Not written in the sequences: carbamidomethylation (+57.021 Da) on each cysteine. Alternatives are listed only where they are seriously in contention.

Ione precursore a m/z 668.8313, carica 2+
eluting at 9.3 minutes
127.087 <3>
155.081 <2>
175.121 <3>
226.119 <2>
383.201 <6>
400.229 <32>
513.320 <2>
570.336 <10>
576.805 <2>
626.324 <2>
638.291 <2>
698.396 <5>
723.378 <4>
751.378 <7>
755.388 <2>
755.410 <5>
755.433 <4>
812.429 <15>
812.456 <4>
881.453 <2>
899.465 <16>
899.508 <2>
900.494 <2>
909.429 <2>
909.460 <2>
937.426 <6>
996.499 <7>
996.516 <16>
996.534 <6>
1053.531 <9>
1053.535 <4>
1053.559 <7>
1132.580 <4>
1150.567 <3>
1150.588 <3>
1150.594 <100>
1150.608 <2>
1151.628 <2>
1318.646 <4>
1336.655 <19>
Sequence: GEPGPSGGQGIPGAR
Assignment confidence: 99%
Mods: none; Theoretical neutral mass: 1335.6531 Da; Bonds covered: 11 of 14; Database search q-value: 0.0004
Assigned peaks: y13 at 1150.594, y4 at 400.229, parent at 1336.655, y10 at 899.465, y11 at 996.516, y9 at 812.429, y6 at 570.336, b11 at 937.426, y4-NH3 at 383.201, y8 at 755.410, y7 at 698.396, y12 at 1053.535, y13-H2O at 1132.580, internal PG-CO at 127.087, y1 at 175.121, y10-H2O at 881.453, y5 at 513.320, internal PG at 155.081, internal PGA at 226.119

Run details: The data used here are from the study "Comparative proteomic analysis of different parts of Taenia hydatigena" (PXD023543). The sample derives from Taenia hydatigena. Proteolysis was carried out with trypsin. Acquisition was done on TripleTOF 5600.